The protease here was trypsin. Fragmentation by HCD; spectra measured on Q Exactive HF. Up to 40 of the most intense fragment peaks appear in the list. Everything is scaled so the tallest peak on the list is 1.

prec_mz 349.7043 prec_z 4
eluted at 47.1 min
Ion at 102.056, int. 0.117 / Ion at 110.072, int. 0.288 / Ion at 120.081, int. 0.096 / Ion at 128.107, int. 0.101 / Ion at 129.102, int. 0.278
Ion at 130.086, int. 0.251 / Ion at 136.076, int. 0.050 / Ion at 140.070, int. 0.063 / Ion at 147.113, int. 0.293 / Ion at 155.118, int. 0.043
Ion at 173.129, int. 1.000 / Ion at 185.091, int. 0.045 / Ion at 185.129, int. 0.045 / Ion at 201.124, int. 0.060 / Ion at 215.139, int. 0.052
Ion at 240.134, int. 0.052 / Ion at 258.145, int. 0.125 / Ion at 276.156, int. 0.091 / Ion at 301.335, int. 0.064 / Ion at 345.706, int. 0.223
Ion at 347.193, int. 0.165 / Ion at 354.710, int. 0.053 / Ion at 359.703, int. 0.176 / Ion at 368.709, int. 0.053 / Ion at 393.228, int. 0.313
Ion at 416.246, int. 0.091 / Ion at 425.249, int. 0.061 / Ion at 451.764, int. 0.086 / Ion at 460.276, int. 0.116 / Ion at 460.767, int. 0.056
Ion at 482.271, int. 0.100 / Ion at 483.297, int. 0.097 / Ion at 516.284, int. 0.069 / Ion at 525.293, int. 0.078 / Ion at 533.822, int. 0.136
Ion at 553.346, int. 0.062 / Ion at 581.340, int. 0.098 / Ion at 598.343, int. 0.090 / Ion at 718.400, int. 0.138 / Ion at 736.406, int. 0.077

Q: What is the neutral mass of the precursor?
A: 1394.788 Da, calculated as (m/z − 1.00728) × 4.

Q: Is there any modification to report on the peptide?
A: No, there is none to report.

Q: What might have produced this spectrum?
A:
1) SIETLRVHLAEK (prob. 99%)

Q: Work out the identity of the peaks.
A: y1 = 147.113, y2 = 276.156, y3 = 347.193, y4 = 460.276, y8^2+ = 483.297, y9^2+ = 533.822, y10^2+ = 598.343, b2 = 201.124, y1-H2O = 129.102, y1-NH3 = 130.086, y2-H2O = 258.145, a2 = 173.129, int. LA = 185.129, int. TL = 215.139, imm E = 102.056, imm H = 110.072

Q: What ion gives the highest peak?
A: m/z 173.129 represents a2, namely the first 2 residues (SI), charge 1+, minus CO.

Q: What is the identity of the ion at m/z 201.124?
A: The peak at m/z 201.124 is b2: the first 2 residues (SI), charge 1+.

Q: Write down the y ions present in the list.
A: y1, y2, y3, y4, y8, y9 and y10.